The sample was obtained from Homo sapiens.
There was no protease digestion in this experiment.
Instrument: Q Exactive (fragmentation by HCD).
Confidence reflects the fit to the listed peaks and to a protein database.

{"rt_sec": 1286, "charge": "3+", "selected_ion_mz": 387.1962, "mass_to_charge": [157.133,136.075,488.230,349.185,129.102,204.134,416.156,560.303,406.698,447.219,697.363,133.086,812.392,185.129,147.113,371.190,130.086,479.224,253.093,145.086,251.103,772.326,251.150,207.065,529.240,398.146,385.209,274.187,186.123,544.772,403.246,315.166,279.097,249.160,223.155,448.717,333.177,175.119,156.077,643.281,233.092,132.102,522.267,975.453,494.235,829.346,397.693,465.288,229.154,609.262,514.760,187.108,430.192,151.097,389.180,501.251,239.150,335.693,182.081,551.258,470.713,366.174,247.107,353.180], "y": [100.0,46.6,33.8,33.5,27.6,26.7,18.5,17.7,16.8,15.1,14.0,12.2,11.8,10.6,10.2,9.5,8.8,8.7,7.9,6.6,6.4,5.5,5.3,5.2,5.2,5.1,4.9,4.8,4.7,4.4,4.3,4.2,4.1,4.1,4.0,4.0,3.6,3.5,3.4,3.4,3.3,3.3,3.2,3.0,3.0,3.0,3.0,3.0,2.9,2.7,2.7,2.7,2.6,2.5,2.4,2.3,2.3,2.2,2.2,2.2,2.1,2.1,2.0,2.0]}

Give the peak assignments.
y1 = 147.113, y2 = 204.134, y3 = 333.177, y4 = 447.219, y5 = 560.303, y6 = 697.363, y6++ = 349.185, y7 = 812.392, y7++ = 406.698, y8 = 975.453, y8++ = 488.230, y9++ = 544.772, b2 = 185.129, y1-H2O = 129.102, y1-NH3 = 130.086, y2-H2O = 186.123, y2-NH3 = 187.108, y3-H2O = 315.166, y4-NH3 = 430.192, y7-H2O++ = 397.693, y8-H2O++ = 479.224, a2 = 157.133, int(HI-CO) = 223.155, int(YD-CO) = 251.103, int(HI) = 251.150, int(DH) = 253.093, int(YD) = 279.097, int(DHI) = 366.174, int(YDH) = 416.156, int(HINE) = 494.235, int(IYDH) = 529.240, immonium Y = 136.075

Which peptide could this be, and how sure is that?
AIYDHINEGK, probability 99%

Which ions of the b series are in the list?
b2.